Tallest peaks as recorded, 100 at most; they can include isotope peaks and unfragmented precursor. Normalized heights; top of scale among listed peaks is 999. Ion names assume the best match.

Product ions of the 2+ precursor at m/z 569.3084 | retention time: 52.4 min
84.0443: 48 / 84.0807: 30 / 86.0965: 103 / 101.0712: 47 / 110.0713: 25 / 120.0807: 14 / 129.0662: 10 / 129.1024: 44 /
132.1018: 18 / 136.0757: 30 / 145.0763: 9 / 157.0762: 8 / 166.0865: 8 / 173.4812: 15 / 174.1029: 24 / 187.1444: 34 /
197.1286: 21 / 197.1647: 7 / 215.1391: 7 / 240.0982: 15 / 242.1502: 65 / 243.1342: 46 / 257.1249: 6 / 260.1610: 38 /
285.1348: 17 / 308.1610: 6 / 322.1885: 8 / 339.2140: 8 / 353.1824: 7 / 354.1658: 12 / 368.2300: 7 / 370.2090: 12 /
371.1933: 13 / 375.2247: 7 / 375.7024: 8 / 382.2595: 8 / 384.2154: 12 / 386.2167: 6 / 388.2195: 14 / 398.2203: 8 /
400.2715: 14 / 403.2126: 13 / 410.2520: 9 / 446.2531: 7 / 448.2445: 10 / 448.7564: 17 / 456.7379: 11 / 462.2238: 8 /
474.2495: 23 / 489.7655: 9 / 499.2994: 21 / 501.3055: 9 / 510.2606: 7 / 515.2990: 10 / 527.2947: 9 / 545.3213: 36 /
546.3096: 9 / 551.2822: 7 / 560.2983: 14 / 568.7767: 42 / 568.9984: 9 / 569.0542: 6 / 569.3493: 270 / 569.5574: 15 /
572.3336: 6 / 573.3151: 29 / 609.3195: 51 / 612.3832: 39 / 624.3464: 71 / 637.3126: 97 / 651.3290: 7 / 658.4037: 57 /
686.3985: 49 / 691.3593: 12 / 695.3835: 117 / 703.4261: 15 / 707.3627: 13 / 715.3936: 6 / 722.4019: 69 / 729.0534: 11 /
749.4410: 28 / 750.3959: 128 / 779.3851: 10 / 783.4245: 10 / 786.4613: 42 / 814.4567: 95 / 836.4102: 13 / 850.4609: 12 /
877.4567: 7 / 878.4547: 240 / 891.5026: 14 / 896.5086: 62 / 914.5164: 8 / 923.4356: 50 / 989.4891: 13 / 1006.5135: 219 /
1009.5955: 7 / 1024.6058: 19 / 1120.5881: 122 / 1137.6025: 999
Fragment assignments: 84.0443 Q-NH3 immonium, 86.0965 L/I immonium, 101.0712 Q immonium, 132.1018 y1+, 136.0757 Y immonium, 242.1502 y2-H2O+, 243.1342 y2-NH3+, 260.1610 y2+, 339.2140 b3-CH4SO+, 370.2090 y3-H2O+, 371.1933 y3-NH3+, 375.7024 b6++, 388.2195 y3+, 403.2126 b3+, 410.2520 b4-CH4SO+, 446.2531 y7++, 474.2495 b4+, 501.3055 y4+, 560.2983 prec-H2O++, 573.3151 b5-CH4SO+, 609.3195 a5+, 637.3126 b5+, 686.3985 b6-CH4SO+, 722.4019 a6+, 750.3959 b6+, 814.4567 b7-CH4SO+, 850.4609 a7+, 878.4547 b7+, 891.5026 y7+, 989.4891 b8-NH3+, 1006.5135 b8+, 1137.6025 prec+
First choice: VM(+15.99)RAYLQQL, 99%
PTMs: oxidation on M2
Chemical formula: C50H84N14O14S
Precursor mass error: +0.9 ppm
Bonds covered: 7 of 8
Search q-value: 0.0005
Protein match: Actin-related protein 2/3 complex subunit 3 (ARPC3, O15145)
Position in protein: 128-136
Apparently also in the isolation window: KIFHINPRL, 2+, precursor 569.35. Ions: 499.2994 y4+, 612.3832 y5+, 749.4410 y6+, 896.5086 y7+, 1009.5955 y8+

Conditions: Sample origin: Homo sapiens. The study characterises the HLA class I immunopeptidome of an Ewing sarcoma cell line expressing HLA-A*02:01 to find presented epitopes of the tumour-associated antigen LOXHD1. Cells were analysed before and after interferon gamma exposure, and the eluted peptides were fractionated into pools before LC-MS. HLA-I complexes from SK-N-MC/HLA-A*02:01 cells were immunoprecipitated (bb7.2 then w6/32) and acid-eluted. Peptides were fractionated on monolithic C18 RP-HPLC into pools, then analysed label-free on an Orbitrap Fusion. Conditions of this sample: run type: fraction series; strain: SK-N-MC expressing HLA-A*02:01; material: cells; health: Ewing sarcoma; treatment: untreated; extract: HLA class I peptides (bb7.2 immunoprecipitation); fraction: 2. No protease was added before measurement. Which instrument? Orbitrap Fusion.